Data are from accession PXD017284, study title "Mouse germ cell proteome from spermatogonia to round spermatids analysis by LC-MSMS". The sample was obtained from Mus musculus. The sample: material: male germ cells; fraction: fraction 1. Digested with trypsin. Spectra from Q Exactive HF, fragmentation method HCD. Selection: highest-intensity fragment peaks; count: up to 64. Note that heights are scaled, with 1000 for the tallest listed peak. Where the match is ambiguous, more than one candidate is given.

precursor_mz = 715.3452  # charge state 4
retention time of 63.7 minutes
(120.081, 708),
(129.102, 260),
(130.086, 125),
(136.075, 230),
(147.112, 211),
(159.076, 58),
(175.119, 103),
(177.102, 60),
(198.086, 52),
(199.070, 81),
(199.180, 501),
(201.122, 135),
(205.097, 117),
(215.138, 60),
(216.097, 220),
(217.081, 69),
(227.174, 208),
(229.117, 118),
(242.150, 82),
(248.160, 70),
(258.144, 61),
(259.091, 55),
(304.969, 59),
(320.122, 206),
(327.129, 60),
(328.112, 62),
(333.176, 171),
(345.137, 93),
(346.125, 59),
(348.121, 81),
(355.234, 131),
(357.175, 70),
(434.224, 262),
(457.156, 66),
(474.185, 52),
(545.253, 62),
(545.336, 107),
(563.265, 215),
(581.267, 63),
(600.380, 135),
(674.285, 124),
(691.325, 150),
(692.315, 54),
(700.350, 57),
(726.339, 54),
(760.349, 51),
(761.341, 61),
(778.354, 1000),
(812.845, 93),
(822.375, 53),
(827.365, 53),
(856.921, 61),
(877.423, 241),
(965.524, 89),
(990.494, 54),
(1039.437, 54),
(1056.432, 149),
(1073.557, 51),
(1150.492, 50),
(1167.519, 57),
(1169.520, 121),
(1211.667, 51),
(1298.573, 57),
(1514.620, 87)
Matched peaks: 129.102 = y(1)-H2O | 130.086 = y(1)-NH3 | 147.112 = y(1) | 159.076 = internal-TG | 198.086 = internal-QS-H2O | 199.070 = internal-SE-H2O | 199.180 = a(2) | 201.122 = internal-DL-CO | 216.097 = internal-QS | 217.081 = internal-SE | 227.174 = b(2) | 229.117 = internal-DL | 242.150 = internal-IQ | 258.144 = y(2)-H2O | 259.091 = internal-EE | 327.129 = internal-QSE-H2O | 328.112 = internal-SEE-H2O | 333.176 = y(3) | 345.137 = internal-QSE | 346.125 = internal-SEE | 348.121 = internal-TMD | 355.234 = b(3) | 357.175 = internal-EIN | 434.224 = y(4) | 545.253 = y(5)-H2O | 563.265 = y(5) | 691.325 = y(6) | 700.350 = b(6) | 760.349 = y(7)-H2O | 778.354 = y(7) | 877.423 = y(8)
Best match: LIQSEEINDTHIQTMDLVSQETGEK
Confidence: probable
Precursor error: -4.7 ppm
Intensity explained: 59%
Cleavages seen: 10 of 24
Neutral mass: 2857.352 Da
Order not fixed by the main ion series: S4-E6, I7-L17, G23-E24